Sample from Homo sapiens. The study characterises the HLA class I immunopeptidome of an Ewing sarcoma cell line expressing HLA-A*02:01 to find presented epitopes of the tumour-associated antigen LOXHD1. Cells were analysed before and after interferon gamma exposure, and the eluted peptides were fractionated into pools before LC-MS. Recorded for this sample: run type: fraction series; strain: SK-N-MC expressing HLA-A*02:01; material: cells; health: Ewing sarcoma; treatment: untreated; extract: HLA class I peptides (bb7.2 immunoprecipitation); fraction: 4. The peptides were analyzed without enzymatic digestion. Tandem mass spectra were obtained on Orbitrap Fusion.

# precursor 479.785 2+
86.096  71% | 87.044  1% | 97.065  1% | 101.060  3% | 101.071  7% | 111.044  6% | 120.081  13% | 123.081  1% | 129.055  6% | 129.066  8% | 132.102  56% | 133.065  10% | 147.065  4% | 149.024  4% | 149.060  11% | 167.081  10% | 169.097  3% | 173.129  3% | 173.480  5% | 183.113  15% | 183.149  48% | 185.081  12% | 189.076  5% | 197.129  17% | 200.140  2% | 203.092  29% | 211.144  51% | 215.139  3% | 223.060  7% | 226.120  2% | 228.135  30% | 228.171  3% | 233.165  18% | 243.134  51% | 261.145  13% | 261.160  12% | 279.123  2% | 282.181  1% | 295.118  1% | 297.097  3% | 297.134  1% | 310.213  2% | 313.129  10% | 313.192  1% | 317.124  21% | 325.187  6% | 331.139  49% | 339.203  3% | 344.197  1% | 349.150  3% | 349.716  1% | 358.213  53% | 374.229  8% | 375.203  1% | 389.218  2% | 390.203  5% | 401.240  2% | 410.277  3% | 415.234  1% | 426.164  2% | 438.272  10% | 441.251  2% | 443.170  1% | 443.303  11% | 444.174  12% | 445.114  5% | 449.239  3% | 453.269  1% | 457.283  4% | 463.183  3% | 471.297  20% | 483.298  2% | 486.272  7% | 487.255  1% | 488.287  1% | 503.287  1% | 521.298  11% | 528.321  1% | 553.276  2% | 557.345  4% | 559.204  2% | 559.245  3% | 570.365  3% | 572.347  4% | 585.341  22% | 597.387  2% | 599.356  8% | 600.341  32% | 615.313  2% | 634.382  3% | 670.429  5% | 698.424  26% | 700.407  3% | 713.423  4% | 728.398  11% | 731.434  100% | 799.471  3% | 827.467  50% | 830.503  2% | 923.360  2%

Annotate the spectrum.
132.102: y1, 261.145: y2, 374.229: y3, 521.298: y4, 634.382: y5, 731.434: y6, 830.503: y7, 129.066: b2, 228.135: b3, 325.187: b4, 438.272: b5, 585.341: b6, 698.424: b7, 827.467: b8, 243.134: y2-18, 503.287: y4-18, 713.423: y6-18, 101.071: a2, 200.140: a3, 410.277: a5, 557.345: a6, 670.429: a7, 799.471: a8, 183.149: int PI-28, 197.129: int VP, 211.144: int PI, 233.165: int IF-28, 261.160: int IF, 310.213: int VPI, 358.213: int PIF, 390.203: int FIE, 457.283: int VPIF, 471.297: int PIFI, 600.341: int PIFIE, 86.096: immonium L/I, 120.081: immonium F

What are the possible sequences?
GAVPIFIEL
P(correct): 0.99

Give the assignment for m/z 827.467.
m/z 827.467 is assigned as b8, that is, the first 8 residues (GAVPIFIE), charge 1+.

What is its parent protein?
Importin subunit alpha-5 (KPNA1, P52294), residues 169 to 177 (not unique: other genes encoding it, 1).